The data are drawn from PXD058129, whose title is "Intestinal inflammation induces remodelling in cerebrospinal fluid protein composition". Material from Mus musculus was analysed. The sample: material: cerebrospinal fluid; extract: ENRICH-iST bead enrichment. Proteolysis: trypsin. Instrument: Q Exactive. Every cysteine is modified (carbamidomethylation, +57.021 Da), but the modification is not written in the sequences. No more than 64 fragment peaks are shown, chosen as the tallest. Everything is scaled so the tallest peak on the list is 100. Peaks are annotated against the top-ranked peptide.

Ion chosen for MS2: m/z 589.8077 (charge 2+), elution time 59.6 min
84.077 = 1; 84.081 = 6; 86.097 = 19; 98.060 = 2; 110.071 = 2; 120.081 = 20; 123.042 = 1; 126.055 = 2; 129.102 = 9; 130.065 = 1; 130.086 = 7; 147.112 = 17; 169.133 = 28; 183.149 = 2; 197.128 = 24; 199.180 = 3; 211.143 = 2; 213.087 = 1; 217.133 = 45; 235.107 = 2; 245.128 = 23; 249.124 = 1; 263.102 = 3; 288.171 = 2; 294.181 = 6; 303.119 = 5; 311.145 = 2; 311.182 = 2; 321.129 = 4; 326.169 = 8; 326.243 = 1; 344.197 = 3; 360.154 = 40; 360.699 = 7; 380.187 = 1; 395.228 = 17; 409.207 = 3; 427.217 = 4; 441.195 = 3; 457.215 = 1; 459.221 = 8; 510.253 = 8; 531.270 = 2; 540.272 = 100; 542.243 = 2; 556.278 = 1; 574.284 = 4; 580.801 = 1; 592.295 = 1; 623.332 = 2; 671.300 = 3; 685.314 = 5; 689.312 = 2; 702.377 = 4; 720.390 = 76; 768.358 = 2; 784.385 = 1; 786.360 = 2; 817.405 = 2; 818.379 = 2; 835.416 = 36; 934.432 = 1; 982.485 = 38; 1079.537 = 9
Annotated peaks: immonium K-17 = 84.08; immonium L/I = 86.10; immonium F = 120.08; y1-18 = 129.10; y1-17 = 130.09; y1 = 147.11; a2 = 169.13; internal-PL-28 = 183.15; b2 = 197.13; internal-PL = 211.14; internal-DP = 213.09; internal-PF-28 = 217.13; internal-FD-28 = 235.11; internal-PF = 245.13; internal-TF = 249.12; internal-FD = 263.10; y2 = 294.18; internal-DPL = 326.17; b3 = 344.20; internal-PFD = 360.15; y6^2 = 360.70; y3 = 395.23; y7-18^2 = 409.21; internal-PLDT = 427.22; internal-DPLD = 441.20; b4 = 459.22; y4 = 510.25; y9-18^2 = 531.27; y9^2 = 540.27; b5 = 556.28; internal-PLDTF = 574.28; precursor-18^2 = 580.80; y5 = 623.33; internal-PFDPLD = 685.31; y6-18 = 702.38; y6 = 720.39; b7 = 784.39; y7-18 = 817.41; y7 = 835.42; y8 = 982.49; y9 = 1079.54
Interpretation: VPFDPLDTFK, 0.99
Modifications: none
Elemental formula: C57H83N11O16
Precursor mass error: -0.9 ppm
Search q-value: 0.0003
Source protein: Serine protease inhibitor A3N (Serpina3n, Q91WP6)
Organism: Mus musculus
Measured neutral mass: 1177.601 Da
Order not fixed by the main ion series: none